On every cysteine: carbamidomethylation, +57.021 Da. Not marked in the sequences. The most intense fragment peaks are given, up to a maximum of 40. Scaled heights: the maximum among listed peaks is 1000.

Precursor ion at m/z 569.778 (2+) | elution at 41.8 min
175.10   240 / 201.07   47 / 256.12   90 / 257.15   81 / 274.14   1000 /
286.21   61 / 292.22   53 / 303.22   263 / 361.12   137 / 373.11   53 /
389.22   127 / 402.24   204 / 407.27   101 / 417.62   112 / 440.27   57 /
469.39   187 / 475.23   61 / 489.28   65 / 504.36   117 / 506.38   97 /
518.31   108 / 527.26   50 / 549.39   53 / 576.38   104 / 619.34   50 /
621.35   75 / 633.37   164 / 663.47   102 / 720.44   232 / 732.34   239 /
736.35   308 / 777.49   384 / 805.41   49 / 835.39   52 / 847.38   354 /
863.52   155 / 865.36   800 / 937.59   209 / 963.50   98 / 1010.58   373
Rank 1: KYDVDEDVR
Certainty: almost certain
Not ruled out: nothing close
Elemental formula: C48H75N13O19; Monoisotopic mass: 1137.5302 Da; Intensity explained: 53%; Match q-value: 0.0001; Residues the ladder does not order: E6-D7
Labelled peaks:
175.10   240 (y1) / 201.07   47 (unassigned) / 256.12   90 (y2-H2O) / 257.15   81 (unassigned) / 274.14   1000 (y2 or b2-H2O) /
286.21   61 (unassigned) / 292.22   53 (b2) / 303.22   263 (unassigned) / 361.12   137 (unassigned) / 373.11   53 (unassigned) /
389.22   127 (y3 or b3-H2O) / 402.24   204 (unassigned) / 407.27   101 (b3) / 417.62   112 (unassigned) / 440.27   57 (unassigned) /
469.39   187 (unassigned) / 475.23   61 (unassigned) / 489.28   65 (b4-NH3) / 504.36   117 (unassigned) / 506.38   97 (unassigned) /
518.31   108 (y4) / 527.26   50 (unassigned) / 549.39   53 (unassigned) / 576.38   104 (unassigned) / 619.34   50 (unassigned) /
621.35   75 (b5) / 633.37   164 (y5) / 663.47   102 (unassigned) / 720.44   232 (unassigned) / 732.34   239 (y6) /
736.35   308 (unassigned) / 777.49   384 (unassigned) / 805.41   49 (unassigned) / 835.39   52 (unassigned) / 847.38   354 (y7) /
863.52   155 (unassigned) / 865.36   800 (b7) / 937.59   209 (unassigned) / 963.50   98 (unassigned) / 1010.58   373 (y8)

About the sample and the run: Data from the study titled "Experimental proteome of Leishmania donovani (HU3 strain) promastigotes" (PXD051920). Sample source (organism): Leishmania donovani. Sample details: strain: HU3; material: promastigote cells; time: mid-logarithmic growth phase; medium: RPMI with 10% fetal bovine serum and hemin. Digested with trypsin. MS/MS acquired on LTQ Orbitrap Velos. Fragment tolerance: 0.5 m/z.